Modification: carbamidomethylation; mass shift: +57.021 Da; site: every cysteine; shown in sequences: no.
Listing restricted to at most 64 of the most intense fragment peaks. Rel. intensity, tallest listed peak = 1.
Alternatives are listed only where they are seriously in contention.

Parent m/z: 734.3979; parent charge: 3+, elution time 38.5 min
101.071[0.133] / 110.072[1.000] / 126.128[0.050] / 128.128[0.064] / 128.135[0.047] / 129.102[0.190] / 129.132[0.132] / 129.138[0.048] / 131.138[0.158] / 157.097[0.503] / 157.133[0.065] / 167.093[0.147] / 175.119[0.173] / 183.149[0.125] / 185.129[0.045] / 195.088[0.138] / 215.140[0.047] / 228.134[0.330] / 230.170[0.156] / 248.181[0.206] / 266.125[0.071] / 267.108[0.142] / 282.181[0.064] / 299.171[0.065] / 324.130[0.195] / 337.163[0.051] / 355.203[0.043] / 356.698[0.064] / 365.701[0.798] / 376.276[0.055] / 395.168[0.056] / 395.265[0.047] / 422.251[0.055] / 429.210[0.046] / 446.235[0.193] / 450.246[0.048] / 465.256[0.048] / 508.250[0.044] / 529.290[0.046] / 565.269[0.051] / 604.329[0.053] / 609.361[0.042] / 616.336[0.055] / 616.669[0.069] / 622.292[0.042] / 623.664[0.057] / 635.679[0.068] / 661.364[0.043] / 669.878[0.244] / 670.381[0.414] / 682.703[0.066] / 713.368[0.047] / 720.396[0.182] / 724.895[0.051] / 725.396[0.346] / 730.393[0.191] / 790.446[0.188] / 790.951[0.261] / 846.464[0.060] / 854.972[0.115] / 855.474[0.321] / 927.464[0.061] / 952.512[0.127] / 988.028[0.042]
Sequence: [Carbamyl]-LAAGHELQPLAIVDQRPSSR
Confidence: 0.99
Also possible: -
PTMs: carbamylation on the N-terminus | Calculated mass: 2200.1713 Da | Mass error: +0.3 ppm | Bond coverage: 10 of 19 | From protein: Gap junction alpha-1 protein (GJA1, P17302) | Location: 347-366 | Residues whose order the peaks leave open: G4-H5, L7-Q8, P9-A11, I12-D14, Q15-R16, P17-S19
Peaks accounted for: immonium H (110.072), y(6)^2 (365.701), b(1) (157.097), y(13)-NH3^2 (725.396), b(2) (228.134), y(14)^2 isotope (790.951), y(12)^2 (669.878), int GHE (324.130), y(4) (446.235), y(6) (730.393), a(1) (129.102), y(14)^2 (790.446), y(1) (175.119), int GH-CO (167.093), int HE (267.108), int GH (195.088), immonium Q (101.071), y(15)^2 (854.972), int AGH (266.125), int LA-CO (157.133), b(3) (299.171), int PLA (282.181), y(6)-H2O^2 (356.698), y(8)-NH3 (927.464), y(15)-NH3^2 (846.464), int AGHE (395.168), int AAGH (337.163), y(13)-H2O^2 (724.895), int PLAI (395.265), y(6)-NH3 (713.368), y(9)^2 (529.290), y(4)-NH3 (429.210), int LA (185.129), int HELQ (508.250), y(12)-NH3^2 (661.364), int PLAIVD (609.361), b(6) (622.292)

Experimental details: Derived from Homo sapiens. Conditions of this sample: strain: U1810; material: lung cancer cell line cells; time: 32 h after transfection; method: TMT-10plex, HiRIEF, Q Exactive. Cleavage enzyme: trypsin. The experiment used HCD for fragmentation.